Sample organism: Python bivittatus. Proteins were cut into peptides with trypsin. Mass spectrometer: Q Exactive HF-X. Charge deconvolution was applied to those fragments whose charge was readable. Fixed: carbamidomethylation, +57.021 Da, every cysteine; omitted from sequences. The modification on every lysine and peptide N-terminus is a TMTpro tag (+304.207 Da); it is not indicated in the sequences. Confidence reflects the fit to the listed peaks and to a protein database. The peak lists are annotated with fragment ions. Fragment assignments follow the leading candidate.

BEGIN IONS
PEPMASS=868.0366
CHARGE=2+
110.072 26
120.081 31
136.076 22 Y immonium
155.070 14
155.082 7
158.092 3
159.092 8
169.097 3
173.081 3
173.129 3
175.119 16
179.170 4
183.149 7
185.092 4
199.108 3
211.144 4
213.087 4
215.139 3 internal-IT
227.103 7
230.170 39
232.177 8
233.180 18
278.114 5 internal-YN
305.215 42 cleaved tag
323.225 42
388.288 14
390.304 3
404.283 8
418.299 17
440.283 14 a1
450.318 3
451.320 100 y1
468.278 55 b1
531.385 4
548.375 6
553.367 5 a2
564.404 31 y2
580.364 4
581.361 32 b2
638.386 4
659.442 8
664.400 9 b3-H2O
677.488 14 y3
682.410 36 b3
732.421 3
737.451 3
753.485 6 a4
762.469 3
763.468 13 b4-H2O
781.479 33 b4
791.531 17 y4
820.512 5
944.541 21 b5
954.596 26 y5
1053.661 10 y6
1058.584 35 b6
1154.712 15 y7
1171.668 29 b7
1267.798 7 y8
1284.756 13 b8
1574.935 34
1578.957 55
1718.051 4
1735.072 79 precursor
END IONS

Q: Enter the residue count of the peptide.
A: 9 residues.

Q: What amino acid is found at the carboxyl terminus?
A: K (lysine).

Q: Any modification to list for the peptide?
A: No, none to report.

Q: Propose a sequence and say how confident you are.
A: YITVYNLIK (99%)